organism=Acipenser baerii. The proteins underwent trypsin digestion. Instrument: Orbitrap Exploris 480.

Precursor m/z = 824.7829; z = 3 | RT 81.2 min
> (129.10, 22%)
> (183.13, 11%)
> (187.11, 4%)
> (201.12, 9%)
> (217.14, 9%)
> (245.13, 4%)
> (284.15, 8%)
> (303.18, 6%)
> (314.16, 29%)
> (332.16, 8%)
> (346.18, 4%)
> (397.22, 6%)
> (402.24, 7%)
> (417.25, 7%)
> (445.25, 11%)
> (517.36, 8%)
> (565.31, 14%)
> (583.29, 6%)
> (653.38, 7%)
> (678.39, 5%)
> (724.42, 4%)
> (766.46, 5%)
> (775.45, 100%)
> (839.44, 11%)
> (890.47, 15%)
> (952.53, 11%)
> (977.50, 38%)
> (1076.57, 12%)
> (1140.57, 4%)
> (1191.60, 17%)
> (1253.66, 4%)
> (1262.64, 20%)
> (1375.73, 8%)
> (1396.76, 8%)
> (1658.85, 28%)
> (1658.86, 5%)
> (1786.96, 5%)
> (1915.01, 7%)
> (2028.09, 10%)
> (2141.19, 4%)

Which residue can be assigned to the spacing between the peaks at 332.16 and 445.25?
Observed difference: 113.09. Matching residue: leucine or isoleucine (L/I). Residue mass: 113.08.

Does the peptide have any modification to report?
Negative.

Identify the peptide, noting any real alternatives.
VTMIIGAKPWLADVSDPLYVAGR - high, 99%

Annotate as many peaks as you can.
303.18 y3, 402.24 y4, 565.31 y5, 678.39 y6, 775.45 y7, 890.47 y8, 977.50 y9, 1076.57 y10, 1191.60 y11, 1262.64 y12, 1375.73 y13, 1658.85 y15, 1786.96 y16, 1915.01 y18, 2028.09 y19, 2141.19 y20, 201.12 b2, 332.16 b3, 445.25 b4, 1396.76 b13, 314.16 b3-H2O, 417.25 a4, 217.14 MI-CO internal, 245.13 MI internal, 346.18 TMI internal, 583.29 PWLAD internal

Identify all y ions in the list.
y3, y4, y5, y6, y7, y8, y9, y10, y11, y12, y13, y15, y16, y18, y19 and y20.